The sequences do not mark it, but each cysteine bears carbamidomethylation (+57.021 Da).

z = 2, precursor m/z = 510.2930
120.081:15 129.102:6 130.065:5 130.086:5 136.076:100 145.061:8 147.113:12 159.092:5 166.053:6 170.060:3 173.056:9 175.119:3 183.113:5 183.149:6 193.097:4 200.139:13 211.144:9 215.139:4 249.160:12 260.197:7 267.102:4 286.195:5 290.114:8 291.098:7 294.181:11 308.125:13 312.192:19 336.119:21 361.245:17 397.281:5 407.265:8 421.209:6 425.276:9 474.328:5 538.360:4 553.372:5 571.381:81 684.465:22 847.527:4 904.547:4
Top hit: DGYLPLTIK
Match probability: 99%
Monoisotopic mass: 1018.5699 Da
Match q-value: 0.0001
Protein: 3-phosphoshikimate 1-carboxyvinyltransferase (aroA, A0A857DH14)
Neutral mass: 1018.571 Da
Stretches of unproven order: none
Identified fragments:
120.081 15 unassigned
129.102 6 y1-H2O
130.065 5 unassigned
130.086 5 y1-NH3
136.076 100 imm. Y
145.061 8 a2
147.113 12 y1
159.092 5 unassigned
166.053 6 unassigned
170.060 3 unassigned
173.056 9 b2
175.119 3 unassigned
183.113 5 unassigned
183.149 6 internal LP-CO
193.097 4 unassigned
200.139 13 unassigned
211.144 9 internal LP
215.139 4 internal LT
249.160 12 unassigned
260.197 7 y2
267.102 4 unassigned
286.195 5 y5^2+
290.114 8 unassigned
291.098 7 unassigned
294.181 11 internal PLT-H2O
308.125 13 a3
312.192 19 internal PLT
336.119 21 b3
361.245 17 y3
397.281 5 unassigned
407.265 8 unassigned
421.209 6 unassigned
425.276 9 internal LPLT
474.328 5 y4
538.360 4 unassigned
553.372 5 y5-H2O
571.381 81 y5
684.465 22 y6
847.527 4 y7
904.547 4 y8

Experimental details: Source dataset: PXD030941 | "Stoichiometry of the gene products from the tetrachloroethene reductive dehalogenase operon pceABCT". The biological source of the sample is Dehalobacter restrictus. Proteolytic enzyme: trypsin. Spectra were acquired by HCD fragmentation; the instrument was Orbitrap Exploris 480.